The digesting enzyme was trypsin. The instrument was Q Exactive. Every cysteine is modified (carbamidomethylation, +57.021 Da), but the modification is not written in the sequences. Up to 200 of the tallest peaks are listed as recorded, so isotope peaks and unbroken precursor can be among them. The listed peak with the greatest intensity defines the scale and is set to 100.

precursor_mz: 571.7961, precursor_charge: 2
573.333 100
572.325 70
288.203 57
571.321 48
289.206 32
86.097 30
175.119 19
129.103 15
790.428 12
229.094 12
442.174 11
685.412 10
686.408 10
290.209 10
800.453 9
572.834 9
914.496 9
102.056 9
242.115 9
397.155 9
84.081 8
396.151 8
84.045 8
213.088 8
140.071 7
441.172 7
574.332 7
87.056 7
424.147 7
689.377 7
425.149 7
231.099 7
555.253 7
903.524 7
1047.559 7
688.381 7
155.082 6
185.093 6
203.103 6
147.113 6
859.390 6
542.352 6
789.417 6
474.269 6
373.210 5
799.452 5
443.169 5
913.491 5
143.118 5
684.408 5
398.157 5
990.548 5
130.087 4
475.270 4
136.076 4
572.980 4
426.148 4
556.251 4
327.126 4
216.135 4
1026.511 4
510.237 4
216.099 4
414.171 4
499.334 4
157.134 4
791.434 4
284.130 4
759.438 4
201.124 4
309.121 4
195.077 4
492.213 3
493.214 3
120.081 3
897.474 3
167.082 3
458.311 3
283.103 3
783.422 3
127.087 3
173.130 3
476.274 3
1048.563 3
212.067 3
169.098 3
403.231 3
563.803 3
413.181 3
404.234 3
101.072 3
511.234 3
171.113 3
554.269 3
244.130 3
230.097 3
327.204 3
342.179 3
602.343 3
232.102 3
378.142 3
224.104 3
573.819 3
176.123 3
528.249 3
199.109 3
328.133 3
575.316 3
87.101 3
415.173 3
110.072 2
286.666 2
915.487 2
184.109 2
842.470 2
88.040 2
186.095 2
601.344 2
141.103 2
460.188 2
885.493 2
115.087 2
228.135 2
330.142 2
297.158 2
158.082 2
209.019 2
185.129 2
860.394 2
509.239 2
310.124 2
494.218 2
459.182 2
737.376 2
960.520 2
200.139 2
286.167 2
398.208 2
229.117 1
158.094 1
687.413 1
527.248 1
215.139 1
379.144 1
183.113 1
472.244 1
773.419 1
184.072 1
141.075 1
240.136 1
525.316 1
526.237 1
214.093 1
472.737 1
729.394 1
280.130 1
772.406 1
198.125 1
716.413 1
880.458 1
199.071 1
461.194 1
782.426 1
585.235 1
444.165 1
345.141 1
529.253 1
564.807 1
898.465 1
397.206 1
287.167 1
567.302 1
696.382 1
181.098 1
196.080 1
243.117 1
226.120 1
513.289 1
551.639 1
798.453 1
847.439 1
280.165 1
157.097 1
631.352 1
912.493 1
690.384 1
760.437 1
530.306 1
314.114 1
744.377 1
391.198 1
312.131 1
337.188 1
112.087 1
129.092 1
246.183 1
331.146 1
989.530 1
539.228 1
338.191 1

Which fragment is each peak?
175.119,y1 +R
288.203,y2 +L
403.231,y3 +D
474.269,y4 +A
286.167,y5++ +P
684.408,y6 +L
798.453,y7 +N
912.493,y8 +N
231.099,b2 +ET
345.141,b3 +N
459.182,b4 +N
158.094,y1-NH3
213.088,b2-H2O
441.172,b4-H2O
102.056,a1
203.103,a2
312.131,int. TNN-H2O
330.142,int. TNN
342.179,int. NNL
397.206,int. LPAD
84.045,imm. E-H2O
86.097,imm. L/I
87.056,imm. N
88.040,imm. D
112.087,imm. R-NH3
87.101,imm. L/I isotope
176.123,y1 isotope
214.093,b2-H2O isotope
232.102,b2 isotope
331.146,int. TNN isotope

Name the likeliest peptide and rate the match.
1. ETNNLPADLR (very strong, 99%)